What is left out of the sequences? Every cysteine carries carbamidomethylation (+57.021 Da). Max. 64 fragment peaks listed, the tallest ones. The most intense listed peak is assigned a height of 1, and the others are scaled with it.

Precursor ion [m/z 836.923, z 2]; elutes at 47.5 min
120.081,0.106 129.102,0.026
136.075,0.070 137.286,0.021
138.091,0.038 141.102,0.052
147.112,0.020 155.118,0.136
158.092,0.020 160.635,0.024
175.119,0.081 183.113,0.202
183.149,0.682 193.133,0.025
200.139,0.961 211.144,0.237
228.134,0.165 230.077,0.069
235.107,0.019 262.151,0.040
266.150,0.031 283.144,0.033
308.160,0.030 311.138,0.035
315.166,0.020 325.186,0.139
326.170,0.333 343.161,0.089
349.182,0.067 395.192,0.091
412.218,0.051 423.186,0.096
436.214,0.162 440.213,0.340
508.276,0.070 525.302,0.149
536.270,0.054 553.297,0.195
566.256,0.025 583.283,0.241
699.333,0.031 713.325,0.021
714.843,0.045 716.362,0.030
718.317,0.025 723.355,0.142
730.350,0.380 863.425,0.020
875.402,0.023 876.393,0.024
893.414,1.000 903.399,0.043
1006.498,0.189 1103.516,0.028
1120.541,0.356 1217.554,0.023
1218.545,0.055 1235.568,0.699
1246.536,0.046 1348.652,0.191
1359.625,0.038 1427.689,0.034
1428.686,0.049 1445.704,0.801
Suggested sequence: NLPIDNIYFFSSSR
Chance of being right: 99%
Other contenders: none
Mods: none
Molecular formula: C77H113N19O23
Explained intensity: 88%
Bond coverage: 12 of 13
Protein: Aspartate-semialdehyde dehydrogenase (asd, A3DE16)
Residues: 27-40
Taxon: Acetivibrio thermocellus
Observed mass: 1671.831 Da
Residues the ladder does not order: N1-L2
Ions assigned:
mz,ion
120.081,imm F
136.075,imm Y
158.092,y1-NH3
175.119,y1
183.149,int(LP-CO)
200.139,a2
211.144,int(LP)
228.134,b2
230.077,int(DN)
235.107,int(FS)
262.151,y2
283.144,int(YF-CO)
308.160,b3-NH3
311.138,int(YF)
325.186,b3
326.170,int(PID)
343.161,int(IDN)
349.182,y3
436.214,y4
440.213,int(PIDN)
525.302,a5
536.270,b5-NH3
553.297,b5
566.256,y5-NH3
583.283,y5
713.325,y6-NH3
714.843,y12-NH3(2+)
716.362,int(PIDNIY)
723.355,y12(2+)
730.350,y6
875.402,y7-H2O
876.393,y7-NH3
893.414,y7
1006.498,y8
1103.516,y9-NH3
1120.541,y9
1217.554,y10-H2O
1218.545,y10-NH3
1235.568,y10
1348.652,y11
1427.689,y12-H2O
1428.686,y12-NH3
1445.704,y12

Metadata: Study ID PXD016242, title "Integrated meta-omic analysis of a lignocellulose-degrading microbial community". The sample: organism: SEM1b microbial consortium (Ruminiclostridium thermocellum, Coprothermobacter proteolyticus, Methanothermobacter thermautotrophicus and others); material: cells from culture; medium: spruce cellulose medium; time: 13 h. The proteins underwent trypsin digestion. Fragmentation by HCD; spectra measured on Q Exactive.